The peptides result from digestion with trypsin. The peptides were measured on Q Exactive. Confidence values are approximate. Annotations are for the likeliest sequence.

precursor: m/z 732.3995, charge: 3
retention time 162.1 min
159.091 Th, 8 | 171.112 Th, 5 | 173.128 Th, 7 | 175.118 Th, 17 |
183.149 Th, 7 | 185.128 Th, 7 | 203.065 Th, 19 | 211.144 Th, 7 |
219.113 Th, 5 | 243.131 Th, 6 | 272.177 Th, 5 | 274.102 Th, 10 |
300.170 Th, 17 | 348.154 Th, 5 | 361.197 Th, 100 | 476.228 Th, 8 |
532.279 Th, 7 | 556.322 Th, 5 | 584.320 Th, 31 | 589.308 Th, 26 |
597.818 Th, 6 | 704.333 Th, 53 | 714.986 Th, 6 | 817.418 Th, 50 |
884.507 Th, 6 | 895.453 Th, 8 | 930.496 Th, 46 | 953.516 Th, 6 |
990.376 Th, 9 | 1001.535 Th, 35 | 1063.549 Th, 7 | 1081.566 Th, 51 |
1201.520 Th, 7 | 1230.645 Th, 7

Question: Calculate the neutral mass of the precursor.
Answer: Mass (neutral) 2194.177 Da, computed as (m/z − 1.00728) × 3.

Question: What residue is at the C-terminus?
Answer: R, arginine.

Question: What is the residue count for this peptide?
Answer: Residue count: 19.

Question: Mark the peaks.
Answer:
* 175.118 = y1+
* 361.197 = y2+
* 476.228 = y3+
* 589.308 = y4+
* 704.333 = y5+
* 817.418 = y6+
* 930.496 = y7+
* 1001.535 = y8+
* 584.320 = b5+
* 1081.566 = b10+
* 1063.549 = b10-H2O+
* 532.279 = b10-H2O++
* 556.322 = a5+
* 171.112 = internal-IG
* 183.149 = internal-LP-CO
* 185.128 = internal-IA
* 211.144 = internal-LP
* 243.131 = internal-EI
* 159.091 = imm(W)

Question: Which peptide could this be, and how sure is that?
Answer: YIGHLPIGTEIALLDLDWR - 0.99

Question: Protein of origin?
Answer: E3 ubiquitin-protein ligase MAG2 (MAG2, Q06436), residues 473 to 491.

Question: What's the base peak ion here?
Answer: The peak at m/z 361.197 belongs to y2+, i.e. the last 2 residues (WR), charge 1+.

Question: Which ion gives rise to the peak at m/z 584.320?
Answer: That's b5+ at m/z 584.320, in other words the first 5 residues (YIGHL), charge 1+.